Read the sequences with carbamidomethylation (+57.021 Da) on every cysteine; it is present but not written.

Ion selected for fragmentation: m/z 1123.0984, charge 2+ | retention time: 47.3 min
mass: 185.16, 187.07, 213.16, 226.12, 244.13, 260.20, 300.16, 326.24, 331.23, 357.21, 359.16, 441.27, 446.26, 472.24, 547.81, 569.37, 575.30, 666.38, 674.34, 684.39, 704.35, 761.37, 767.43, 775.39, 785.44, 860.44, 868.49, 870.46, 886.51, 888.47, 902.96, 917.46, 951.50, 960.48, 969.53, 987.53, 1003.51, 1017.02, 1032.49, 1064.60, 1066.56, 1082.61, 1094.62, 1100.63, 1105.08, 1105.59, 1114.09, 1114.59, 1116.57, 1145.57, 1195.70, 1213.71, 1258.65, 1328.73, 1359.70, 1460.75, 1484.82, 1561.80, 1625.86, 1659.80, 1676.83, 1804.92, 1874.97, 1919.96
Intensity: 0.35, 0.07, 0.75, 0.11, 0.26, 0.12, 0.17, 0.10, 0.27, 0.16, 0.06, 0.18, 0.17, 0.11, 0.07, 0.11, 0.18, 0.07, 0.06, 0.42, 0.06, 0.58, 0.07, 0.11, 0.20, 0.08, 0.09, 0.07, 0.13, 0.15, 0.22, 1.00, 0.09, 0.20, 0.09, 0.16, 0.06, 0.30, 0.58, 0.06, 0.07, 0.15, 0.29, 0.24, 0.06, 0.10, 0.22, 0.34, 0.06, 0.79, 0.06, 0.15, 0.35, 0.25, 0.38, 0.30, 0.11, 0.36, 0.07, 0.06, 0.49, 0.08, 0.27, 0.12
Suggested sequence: IVIN(deam)KDTTTIIDGVGEEDAIK
Reliability: 0.99
Mods: deamidation on N4 | Theoretical neutral mass: 2244.1737 Da | Precursor error: +3.8 ppm | Matched intensity: 87% | Bonds covered: 19 of 20 | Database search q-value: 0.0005 | Species: Photorhabdus laumondii | Stretches of unproven order: I20-K21
Peak annotations:
y(9) 917.46
y(11) 1145.57
b(2) 213.16
y(7) 761.37
y(10) 1032.49
y(16) 1676.83
b(6) 684.39
y(13) 1359.70
y(15) 1561.80
a(2) 185.16
y(12) 1258.65
precursor-NH3^2 1114.59
y(19)^2 1017.02
y(14) 1460.75
y(3) 331.23
int N(deam)K 244.13
b(12) 1328.73
b(10) 1100.63
y(17)^2 902.96
precursor-H2O^2 1114.09
b(7) 785.44
y(18)^2 960.48
y(5) 575.30
b(4) 441.27
int DAI 300.16
y(4) 446.26
b(9) 987.53
int IN(deam)K 357.21
b(11) 1213.71
b(10)-H2O 1082.61
y(2) 260.20
y(18) 1919.96
int IN(deam)KD 472.24
b(5) 569.37
b(14) 1484.82
b(3) 326.24
b(8)-H2O 868.49
b(9)-H2O 969.53
y(8) 860.44
y(17) 1804.92
b(6)-H2O 666.38
int GE 187.07
y(20)^2 1066.56
b(7)-H2O 767.43
y(6) 704.35
b(11)-H2O 1195.70
y(16)-NH3 1659.80
int N(deam)KD 359.16

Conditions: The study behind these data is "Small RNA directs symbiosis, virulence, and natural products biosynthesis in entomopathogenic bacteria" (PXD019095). In terms of species, the sample is from Photorhabdus laumondii. The digestion used trypsin. Instrument for these spectra: Q Exactive.